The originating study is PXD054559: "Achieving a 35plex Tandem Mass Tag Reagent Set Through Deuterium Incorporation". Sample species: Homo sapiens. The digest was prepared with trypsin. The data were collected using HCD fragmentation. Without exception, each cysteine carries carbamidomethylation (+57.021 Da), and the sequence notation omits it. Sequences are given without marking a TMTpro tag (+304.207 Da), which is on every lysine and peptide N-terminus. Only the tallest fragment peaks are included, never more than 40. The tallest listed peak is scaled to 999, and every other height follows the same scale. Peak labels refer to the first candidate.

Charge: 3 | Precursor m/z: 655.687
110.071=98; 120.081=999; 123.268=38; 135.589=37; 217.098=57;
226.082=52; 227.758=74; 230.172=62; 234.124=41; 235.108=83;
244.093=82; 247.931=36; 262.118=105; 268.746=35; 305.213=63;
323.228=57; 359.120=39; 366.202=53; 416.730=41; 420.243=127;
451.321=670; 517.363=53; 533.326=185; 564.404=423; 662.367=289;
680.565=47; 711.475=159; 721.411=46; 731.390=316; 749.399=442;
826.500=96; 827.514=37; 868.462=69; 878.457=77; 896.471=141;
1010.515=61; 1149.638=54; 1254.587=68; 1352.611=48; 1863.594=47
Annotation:
| m/z | ion |
|---|---|
| 451.32 | y1 |
| 564.40 | y2 |
| 711.48 | y3 |
| 826.50 | y4 |
| 420.24 | b1 |
| 533.33 | b2 |
| 662.37 | b3 |
| 749.40 | b4 |
| 896.47 | b5 |
| 1010.52 | b6 |
| 1254.59 | b8 |
| 731.39 | b4-H2O |
| 878.46 | b5-H2O |
| 721.41 | a4 |
| 217.10 | int SF-H2O |
| 226.08 | int NE-H2O |
| 234.12 | int FN-CO |
| 235.11 | int SF |
| 244.09 | int NE |
| 262.12 | int FN |
| 359.12 | int NED |
| 120.08 | immonium F |
| 305.21 | whole tag |
Peptide call: DLESFNEDFLK
ID confidence: confident, 99%
Monoisotopic mass: 1964.0388 Da
Protein: N-alpha-acetyltransferase 16, NatA auxiliary subunit (NAA16, Q6N069)
Protein positions: 745-755
Stretches of unproven order: none